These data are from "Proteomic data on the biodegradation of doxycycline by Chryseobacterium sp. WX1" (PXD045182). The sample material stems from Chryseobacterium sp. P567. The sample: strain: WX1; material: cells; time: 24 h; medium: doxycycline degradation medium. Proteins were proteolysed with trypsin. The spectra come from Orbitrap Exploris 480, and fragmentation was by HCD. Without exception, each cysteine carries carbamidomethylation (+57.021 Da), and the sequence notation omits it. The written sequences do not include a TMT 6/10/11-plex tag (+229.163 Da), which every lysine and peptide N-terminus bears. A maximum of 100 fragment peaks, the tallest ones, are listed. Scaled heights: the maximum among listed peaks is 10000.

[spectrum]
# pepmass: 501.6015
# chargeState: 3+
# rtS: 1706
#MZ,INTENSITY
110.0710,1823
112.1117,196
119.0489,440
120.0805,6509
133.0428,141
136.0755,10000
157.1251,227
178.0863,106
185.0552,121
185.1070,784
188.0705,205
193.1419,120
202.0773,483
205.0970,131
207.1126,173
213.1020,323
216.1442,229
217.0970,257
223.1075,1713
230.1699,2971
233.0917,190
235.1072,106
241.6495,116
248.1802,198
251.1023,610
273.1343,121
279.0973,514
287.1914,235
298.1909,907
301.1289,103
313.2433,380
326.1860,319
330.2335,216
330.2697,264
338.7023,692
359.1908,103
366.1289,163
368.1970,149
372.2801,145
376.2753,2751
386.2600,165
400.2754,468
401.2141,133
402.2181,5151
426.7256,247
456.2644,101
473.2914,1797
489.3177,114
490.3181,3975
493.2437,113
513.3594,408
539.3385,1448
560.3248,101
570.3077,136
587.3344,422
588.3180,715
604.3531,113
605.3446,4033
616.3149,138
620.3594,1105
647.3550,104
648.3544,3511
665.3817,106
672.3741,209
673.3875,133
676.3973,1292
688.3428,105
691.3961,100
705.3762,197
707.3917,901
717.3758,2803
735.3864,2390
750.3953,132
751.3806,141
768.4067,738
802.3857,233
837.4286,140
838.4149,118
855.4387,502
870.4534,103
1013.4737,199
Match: GDVFSYDNK
Chance of being right: 0.99
Alternatives: none in contention
Mods: only the fixed ones
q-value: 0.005
Residues the ladder does not order: V3-F4
Labelled peaks:
F immonium: 120.0805
Y immonium: 136.0755
internal FS-28: 207.1126
internal FS-18: 217.0970
internal SY-28: 223.1075
tag ion: 230.1699
internal SY-18: 233.0917
internal FS: 235.1072
internal SY: 251.1023
internal YD: 279.0973
b1: 287.1914
internal SYD: 366.1289
y1: 376.2753
b2: 402.2181
a3: 473.2914
y2: 490.3181
y6-17(2+): 493.2437
y3-18: 587.3344
y3-17: 588.3180
y3: 605.3446
a4: 620.3594
b4: 648.3544
a5: 707.3917
b5-18: 717.3758
b5: 735.3864
y4-18: 750.3953
y4-17: 751.3806
y4: 768.4067
y5-18: 837.4286
y5-17: 838.4149
y5: 855.4387
b7: 1013.4737